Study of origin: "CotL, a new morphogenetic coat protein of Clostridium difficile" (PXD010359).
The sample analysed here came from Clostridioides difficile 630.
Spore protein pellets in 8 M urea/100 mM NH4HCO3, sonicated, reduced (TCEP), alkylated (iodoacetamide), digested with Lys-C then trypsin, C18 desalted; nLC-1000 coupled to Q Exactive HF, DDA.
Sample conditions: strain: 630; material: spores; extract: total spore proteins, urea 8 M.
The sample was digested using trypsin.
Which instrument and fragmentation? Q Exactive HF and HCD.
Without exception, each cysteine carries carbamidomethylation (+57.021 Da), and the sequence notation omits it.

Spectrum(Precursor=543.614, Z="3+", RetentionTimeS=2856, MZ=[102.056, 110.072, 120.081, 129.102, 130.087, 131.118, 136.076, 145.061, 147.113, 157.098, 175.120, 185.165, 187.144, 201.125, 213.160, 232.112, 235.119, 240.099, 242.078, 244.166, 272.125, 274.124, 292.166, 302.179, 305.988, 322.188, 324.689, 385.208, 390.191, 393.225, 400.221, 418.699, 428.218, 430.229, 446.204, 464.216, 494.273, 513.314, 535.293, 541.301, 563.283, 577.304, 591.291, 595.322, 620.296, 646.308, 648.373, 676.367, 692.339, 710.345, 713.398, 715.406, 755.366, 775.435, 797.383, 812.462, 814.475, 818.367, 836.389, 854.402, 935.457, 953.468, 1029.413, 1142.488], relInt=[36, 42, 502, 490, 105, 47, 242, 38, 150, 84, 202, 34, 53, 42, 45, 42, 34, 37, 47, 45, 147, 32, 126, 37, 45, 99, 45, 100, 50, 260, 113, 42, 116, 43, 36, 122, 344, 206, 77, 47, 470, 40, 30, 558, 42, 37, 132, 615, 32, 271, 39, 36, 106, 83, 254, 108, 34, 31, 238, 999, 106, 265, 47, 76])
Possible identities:
* YKGDVIVGSDTTAFR | almost certain, 99%
Modified residues: none
Theoretical neutral mass: 1627.8206 Da
Intensity explained: 79%
Bonds covered: 12 of 14
From protein: Hydrolase, HAD superfamily, subfamily IIB (CD630_14100, Q18BS7)
Position in protein: 106-120
Measured neutral mass: 1627.820 Da
Labelled peaks: y1 (175.12), y2 (322.19), y3 (393.23), y4 (494.27), y5 (595.32), y6 (710.35), y7 (797.38), y8 (854.40), y9 (953.47), b2 (292.17), b4 (464.22), b5 (563.28), b6 (676.37), b7 (775.44), y6-H2O (692.34), y7-H2O++ (390.19), y8-H2O (836.39), y8-H2O++ (418.70), y9-H2O (935.46), b4-H2O (446.20), a5 (535.29), a6 (648.37), int. VG-CO (129.10), int. GS (145.06), int. VG (157.10), int. VI-CO (185.17), int. VI (213.16), int. GDV (272.13), int. GDVI (385.21), int. KGDV (400.22), imm(F) (120.08), imm(Y) (136.08)